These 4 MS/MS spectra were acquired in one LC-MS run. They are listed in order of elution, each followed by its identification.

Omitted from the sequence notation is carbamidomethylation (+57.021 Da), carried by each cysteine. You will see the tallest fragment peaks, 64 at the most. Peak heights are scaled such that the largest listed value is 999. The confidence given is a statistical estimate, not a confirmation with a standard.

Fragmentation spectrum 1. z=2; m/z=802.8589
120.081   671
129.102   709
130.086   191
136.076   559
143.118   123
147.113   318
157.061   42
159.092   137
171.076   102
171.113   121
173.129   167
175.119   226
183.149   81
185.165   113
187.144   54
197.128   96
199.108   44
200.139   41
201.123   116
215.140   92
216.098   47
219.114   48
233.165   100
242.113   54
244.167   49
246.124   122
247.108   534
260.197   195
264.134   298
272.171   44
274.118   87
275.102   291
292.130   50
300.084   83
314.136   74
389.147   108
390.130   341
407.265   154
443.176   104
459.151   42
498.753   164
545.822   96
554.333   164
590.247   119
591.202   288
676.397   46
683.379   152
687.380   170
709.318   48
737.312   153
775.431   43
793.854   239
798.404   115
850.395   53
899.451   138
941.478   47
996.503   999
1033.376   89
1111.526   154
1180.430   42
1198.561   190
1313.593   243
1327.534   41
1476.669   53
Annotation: y(8) = 996.503; y(1)-H2O = 129.102; immonium F = 120.081; immonium Y = 136.076; b(3)-NH3 = 390.130; y(1) = 147.113; a(2) = 264.134; b(2)-NH3 = 275.102; b(5)-H2O = 591.202; y(11) = 1313.593; parent-H2O^2 = 793.854; y(2) = 260.197; y(1)-NH3 = 130.086; y(10) = 1198.561; y(8)^2 = 498.753; y(4) = 554.333; y(3) = 407.265; y(9) = 1111.526; internal-PTDEFF = 737.312; y(5) = 683.379; y(7) = 899.451; internal-PT-CO = 171.113; internal-PTDEF = 590.247; y(6) = 798.404; b(3)-H2O = 389.147; internal-PTDE = 443.176; b(9)-H2O = 1033.376; b(2)-H2O = 274.118; internal-DPT = 314.136; b(2) = 292.130; internal-PT = 199.108
Ranked matches: {"QYN(+0.98)SDPTDEFFLK": 0.99}
Monoisotopic mass: 1603.7042 Da | Precursor error: -0.6 ppm | Observed mass: 1603.703 Da

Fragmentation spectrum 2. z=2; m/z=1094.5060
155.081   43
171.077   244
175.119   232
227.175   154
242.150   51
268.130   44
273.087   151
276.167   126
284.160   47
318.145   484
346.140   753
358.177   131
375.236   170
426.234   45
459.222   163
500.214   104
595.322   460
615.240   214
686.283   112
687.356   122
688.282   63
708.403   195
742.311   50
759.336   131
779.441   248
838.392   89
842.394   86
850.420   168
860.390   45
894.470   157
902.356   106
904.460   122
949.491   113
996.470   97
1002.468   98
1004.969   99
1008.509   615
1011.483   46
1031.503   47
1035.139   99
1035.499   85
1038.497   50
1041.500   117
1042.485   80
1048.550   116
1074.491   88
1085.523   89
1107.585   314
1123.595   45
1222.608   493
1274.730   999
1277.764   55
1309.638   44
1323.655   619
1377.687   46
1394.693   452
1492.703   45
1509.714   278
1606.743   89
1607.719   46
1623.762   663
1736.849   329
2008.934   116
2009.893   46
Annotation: y(15) = 1623.762; y(12) = 1323.655; y(9) = 1008.509; y(11) = 1222.608; y(5) = 595.322; y(13) = 1394.693; y(16) = 1736.849; y(10) = 1107.585; y(14) = 1509.714; y(7) = 779.441; y(1) = 175.119; y(6) = 708.403; y(3) = 375.236; y(8) = 894.470; y(2) = 276.167; y(15)-NH3 = 1606.743; internal-ALG = 242.150; y(14)-NH3 = 1492.703
Ranked matches: {"(+42.01)-M(+15.99)DFINDATDVNDALGYVTR": 0.90}
Monoisotopic mass: 2186.9790 Da | Precursor error: +8.4 ppm | Observed mass: 2186.997 Da

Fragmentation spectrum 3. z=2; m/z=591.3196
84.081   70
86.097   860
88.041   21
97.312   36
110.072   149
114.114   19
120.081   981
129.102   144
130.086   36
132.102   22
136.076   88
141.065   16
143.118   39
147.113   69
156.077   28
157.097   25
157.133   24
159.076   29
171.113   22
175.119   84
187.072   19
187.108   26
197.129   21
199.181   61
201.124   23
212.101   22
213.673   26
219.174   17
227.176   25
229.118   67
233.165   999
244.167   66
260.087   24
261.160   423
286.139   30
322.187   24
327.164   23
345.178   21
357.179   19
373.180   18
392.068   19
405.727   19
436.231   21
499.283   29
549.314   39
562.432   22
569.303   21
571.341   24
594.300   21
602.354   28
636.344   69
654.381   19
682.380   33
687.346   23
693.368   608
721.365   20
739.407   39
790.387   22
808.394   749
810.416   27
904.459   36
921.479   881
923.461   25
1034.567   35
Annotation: a(2) = 233.165; immonium F = 120.081; y(8) = 921.479; immonium L/I = 86.097; y(7) = 808.394; y(6) = 693.368; b(2) = 261.160; y(1) = 175.119; y(5) = 636.344; internal-LD = 229.118; internal-LL-CO = 199.181; y(4) = 549.314; y(8)-NH3 = 904.459; y(9) = 1034.567; internal-LDG = 286.139; internal-LL = 227.176; y(2) = 322.187; internal-DGS = 260.087; internal-SI = 201.124; y(7)-H2O = 790.387; immonium D = 88.041; y(3) = 436.231
Ranked matches: {"FLLDGSINFR": 0.99}
Monoisotopic mass: 1180.6241 Da | Precursor error: +0.5 ppm | Observed mass: 1180.625 Da

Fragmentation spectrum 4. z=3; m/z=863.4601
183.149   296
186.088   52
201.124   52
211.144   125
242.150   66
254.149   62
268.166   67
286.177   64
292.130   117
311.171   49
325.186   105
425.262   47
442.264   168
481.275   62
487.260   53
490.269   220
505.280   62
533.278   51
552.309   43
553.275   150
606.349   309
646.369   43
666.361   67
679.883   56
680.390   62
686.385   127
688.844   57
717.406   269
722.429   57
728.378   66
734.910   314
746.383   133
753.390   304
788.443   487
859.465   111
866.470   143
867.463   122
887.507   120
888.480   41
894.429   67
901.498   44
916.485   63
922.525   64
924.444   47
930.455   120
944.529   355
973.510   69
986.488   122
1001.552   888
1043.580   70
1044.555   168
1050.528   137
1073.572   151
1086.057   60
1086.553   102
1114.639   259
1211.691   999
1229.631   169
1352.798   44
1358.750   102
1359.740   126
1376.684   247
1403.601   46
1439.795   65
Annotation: y(13) = 1211.691; y(11) = 1001.552; y(8) = 788.443; y(10) = 944.529; y(13)^2 = 606.349; internal-PL-CO = 183.149; y(7) = 717.406; y(12) = 1114.639; b(16) = 1376.684; y(5) = 490.269; b(15) = 1229.631; b(13) = 1044.555; b(9) = 746.383; internal-PL = 211.144; y(9) = 887.507; b(3) = 292.130; b(10) = 859.465; internal-PLGG = 325.186; y(14) = 1358.750; b(12) = 973.510; internal-PLG = 268.166; internal-AGL = 242.150; b(9)-H2O = 728.378; b(11) = 916.485; a(6) = 505.280; y(14)^2+i = 680.390; y(14)^2 = 679.883; internal-GQ = 186.088; b(6) = 533.278; y(6) = 646.369
Ranked matches: {"YGAAGLGGVLGGAGQFPLGGVAARPGFGL with an M+1 precursor": 0.85}
Monoisotopic mass: 2586.3707 Da | Observed mass: 2587.358 Da (M+1 peak)

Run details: This sample is of Homo sapiens origin. Sample details: material: lung tissue; clinical group: adjacent non-malignant lung tissue; method: nanoLC-MS/MS, Q Exactive Plus, data-dependent, label-free. Precursors were fragmented using HCD.